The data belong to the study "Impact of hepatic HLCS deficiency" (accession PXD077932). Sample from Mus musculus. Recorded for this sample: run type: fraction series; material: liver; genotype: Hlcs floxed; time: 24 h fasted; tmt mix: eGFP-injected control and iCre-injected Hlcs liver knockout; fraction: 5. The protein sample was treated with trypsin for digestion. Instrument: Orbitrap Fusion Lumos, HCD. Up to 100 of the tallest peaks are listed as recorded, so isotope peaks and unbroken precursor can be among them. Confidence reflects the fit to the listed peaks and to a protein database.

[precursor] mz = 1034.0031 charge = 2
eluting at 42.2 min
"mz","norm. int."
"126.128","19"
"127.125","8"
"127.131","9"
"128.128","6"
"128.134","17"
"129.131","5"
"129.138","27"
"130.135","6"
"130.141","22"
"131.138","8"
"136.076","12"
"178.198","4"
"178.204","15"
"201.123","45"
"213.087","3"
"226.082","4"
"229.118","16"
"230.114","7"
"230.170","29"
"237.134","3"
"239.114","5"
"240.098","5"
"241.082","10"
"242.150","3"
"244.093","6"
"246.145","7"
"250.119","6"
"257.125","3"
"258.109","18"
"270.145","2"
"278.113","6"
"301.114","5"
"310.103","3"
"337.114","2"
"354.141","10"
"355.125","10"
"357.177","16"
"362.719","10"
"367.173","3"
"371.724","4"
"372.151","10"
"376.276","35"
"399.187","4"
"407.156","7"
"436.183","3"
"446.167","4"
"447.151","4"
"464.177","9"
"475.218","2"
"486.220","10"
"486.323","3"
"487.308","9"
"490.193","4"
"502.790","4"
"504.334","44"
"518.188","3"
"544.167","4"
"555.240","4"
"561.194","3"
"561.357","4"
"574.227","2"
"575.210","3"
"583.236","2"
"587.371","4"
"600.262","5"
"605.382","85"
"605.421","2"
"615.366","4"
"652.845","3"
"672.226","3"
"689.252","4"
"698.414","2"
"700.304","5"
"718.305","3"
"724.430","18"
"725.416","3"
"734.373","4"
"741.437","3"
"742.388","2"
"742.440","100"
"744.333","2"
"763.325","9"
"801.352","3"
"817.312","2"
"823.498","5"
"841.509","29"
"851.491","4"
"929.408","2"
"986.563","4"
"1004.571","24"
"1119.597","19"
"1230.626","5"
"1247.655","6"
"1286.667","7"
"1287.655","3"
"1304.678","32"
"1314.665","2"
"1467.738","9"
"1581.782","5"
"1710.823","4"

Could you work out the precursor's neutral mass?
2065.992 Da, which is the difference m/z − 1.00728 multiplied by 2.

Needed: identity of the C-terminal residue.
Lysine, symbol K.

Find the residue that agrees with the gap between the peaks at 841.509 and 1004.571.
The residue mass of tyrosine (Y) is 163.063, which matches the gap of 163.062.

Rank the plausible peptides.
{"DIQENYGQDYVHTQK[+229.1629]": "almost certain"}

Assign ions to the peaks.
376.276 is y1, 504.334 is y2, 605.382 is y3, 742.440 is y4, 841.509 is y5, 1004.571 is y6, 1119.597 is y7, 1247.655 is y8, 1304.678 is y9, 652.845 is y9++, 1467.738 is y10, 734.373 is y10++, 1581.782 is y11, 1710.823 is y12, 229.118 is b2, 357.177 is b3, 486.220 is b4, 600.262 is b5, 763.325 is b6, 486.323 is y2-H2O, 487.308 is y2-NH3, 587.371 is y3-H2O, 724.430 is y4-H2O, 725.416 is y4-NH3, 823.498 is y5-H2O, 986.563 is y6-H2O, 1230.626 is y8-NH3, 1286.667 is y9-H2O, 1287.655 is y9-NH3, 583.236 is b5-NH3, 201.123 is a2, 226.082 is internal-EN-H2O, 230.114 is internal-TQ, 237.134 is internal-VH, 239.114 is internal-HT, 240.098 is internal-QE-H2O, 242.150 is internal-IQ, 244.093 is internal-EN, 250.119 is internal-NY-CO, 258.109 is internal-QE, 278.113 is internal-NY, 301.114 is internal-GQD, 354.141 is internal-QEN-H2O, 367.173 is internal-HTQ, 372.151 is internal-QEN, 407.156 is internal-ENY, 464.177 is internal-ENYG, 136.076 is imm. Y, 230.170 is whole tag, 126.128 is reporter ion, 127.125 is reporter ion, 127.131 is reporter ion, 128.128 is reporter ion, 128.134 is reporter ion, 129.131 is reporter ion, 129.138 is reporter ion, 130.135 is reporter ion, 130.141 is reporter ion, 131.138 is reporter ion